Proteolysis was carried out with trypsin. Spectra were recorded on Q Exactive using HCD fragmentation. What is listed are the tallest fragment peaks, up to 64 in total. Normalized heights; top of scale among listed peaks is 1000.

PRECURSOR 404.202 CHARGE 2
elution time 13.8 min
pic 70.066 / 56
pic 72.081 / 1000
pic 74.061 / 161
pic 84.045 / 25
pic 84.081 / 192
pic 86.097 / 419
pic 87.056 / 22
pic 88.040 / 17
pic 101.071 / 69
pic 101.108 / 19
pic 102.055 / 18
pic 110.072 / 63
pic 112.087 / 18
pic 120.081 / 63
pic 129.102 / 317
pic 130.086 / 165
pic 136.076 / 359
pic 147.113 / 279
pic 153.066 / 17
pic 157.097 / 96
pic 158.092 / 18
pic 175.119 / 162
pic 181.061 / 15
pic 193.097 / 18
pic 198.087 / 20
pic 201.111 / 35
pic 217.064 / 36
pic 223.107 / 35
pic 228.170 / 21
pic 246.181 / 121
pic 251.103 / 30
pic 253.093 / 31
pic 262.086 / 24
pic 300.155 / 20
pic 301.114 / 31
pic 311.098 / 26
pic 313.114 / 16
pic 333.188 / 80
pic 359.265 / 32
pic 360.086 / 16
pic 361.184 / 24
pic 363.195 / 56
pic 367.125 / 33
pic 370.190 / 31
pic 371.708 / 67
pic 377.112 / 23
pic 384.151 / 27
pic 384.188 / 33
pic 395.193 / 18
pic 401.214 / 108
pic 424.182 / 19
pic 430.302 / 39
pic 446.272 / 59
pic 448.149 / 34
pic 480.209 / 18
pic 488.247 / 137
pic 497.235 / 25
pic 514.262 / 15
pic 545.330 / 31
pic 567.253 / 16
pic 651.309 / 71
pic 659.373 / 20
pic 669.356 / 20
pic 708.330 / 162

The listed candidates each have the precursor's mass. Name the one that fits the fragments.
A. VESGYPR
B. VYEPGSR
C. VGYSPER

Option C.

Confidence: confident
Assignments:
70.066: imm P
72.081: imm V
84.045: imm E-18
102.055: imm E
112.087: imm R-17
129.102: a2
136.076: imm Y
157.097: b2
158.092: y1-17
175.119: y1
223.107: int(YS-28)
251.103: int(YS)
384.188: y3-17
395.193: precursor-18^2
401.214: y3
488.247: y4
651.309: y5
708.330: y6